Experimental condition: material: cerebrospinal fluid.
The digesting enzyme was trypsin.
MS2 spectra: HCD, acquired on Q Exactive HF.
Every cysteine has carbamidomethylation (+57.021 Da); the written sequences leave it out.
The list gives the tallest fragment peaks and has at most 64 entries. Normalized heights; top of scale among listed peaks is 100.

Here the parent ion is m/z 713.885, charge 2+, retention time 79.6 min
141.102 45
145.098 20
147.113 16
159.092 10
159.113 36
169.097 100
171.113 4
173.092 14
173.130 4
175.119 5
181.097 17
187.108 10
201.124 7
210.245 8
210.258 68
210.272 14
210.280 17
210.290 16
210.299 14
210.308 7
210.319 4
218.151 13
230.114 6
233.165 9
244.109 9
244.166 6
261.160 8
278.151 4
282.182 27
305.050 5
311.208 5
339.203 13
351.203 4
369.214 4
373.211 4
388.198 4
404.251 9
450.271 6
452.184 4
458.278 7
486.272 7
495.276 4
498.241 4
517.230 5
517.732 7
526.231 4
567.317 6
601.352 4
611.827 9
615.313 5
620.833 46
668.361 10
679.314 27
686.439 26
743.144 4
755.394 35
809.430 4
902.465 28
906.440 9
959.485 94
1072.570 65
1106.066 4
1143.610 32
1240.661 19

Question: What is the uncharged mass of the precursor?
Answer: Take the m/z, subtract 1.00728, multiply what remains by 2, and you get 1425.755 Da.

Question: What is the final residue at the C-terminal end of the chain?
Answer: Residue: lysine (K).

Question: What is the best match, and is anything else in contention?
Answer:
* SVPALGFSTYSVAK, 0.99

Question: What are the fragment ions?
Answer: {"y1": 147.113, "y2": 218.151, "y4": 404.251, "y5": 567.317, "y6": 668.361, "y7": 755.394, "y8": 902.465, "y9": 959.485, "y10": 1072.570, "y11": 1143.610, "y12": 1240.661, "y12 2+": 620.833, "b2": 187.108, "y2-NH3": 201.124, "y12-H2O 2+": 611.827, "b2-H2O": 169.097, "b5-H2O": 450.271, "a2": 159.113, "int. LG": 171.113, "int. PAL": 282.182, "int. PALG": 339.203, "int. PALGF": 486.272}

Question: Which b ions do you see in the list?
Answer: b2.